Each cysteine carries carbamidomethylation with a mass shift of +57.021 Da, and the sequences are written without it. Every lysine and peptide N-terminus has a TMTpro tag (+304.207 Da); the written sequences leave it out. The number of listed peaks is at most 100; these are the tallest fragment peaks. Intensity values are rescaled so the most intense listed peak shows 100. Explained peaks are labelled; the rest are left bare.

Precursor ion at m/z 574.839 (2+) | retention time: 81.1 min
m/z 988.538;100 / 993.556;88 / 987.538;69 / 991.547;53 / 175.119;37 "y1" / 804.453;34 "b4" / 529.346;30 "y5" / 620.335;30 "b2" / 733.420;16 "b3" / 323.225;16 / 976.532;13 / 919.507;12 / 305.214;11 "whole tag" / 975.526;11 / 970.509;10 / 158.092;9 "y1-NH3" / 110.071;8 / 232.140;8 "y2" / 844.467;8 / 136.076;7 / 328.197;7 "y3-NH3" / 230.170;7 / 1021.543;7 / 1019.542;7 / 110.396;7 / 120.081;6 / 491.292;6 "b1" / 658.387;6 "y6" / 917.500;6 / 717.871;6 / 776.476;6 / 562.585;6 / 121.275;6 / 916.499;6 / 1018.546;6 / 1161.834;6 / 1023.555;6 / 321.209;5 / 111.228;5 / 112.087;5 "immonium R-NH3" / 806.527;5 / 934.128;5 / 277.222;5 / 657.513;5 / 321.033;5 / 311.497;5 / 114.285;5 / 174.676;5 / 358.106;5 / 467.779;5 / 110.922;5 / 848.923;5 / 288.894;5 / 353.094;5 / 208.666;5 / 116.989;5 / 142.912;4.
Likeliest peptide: WELALGR
Probability: 0.98
Alternatives: none
Modifications: only the fixed ones
Theoretical neutral mass: 1147.6674 Da
Intensity explained: 26%
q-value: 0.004
Protein match: Apolipoprotein E (APOE, P02649)
Residues: 44-50
Protein's organism: Homo sapiens
Neutral mass: 1147.663 Da
Order taken from the database: none

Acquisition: The sample analysed here came from Homo sapiens. Proteolytic enzyme: trypsin. Tandem mass spectra were obtained on Orbitrap Exploris 480 by means of HCD fragmentation.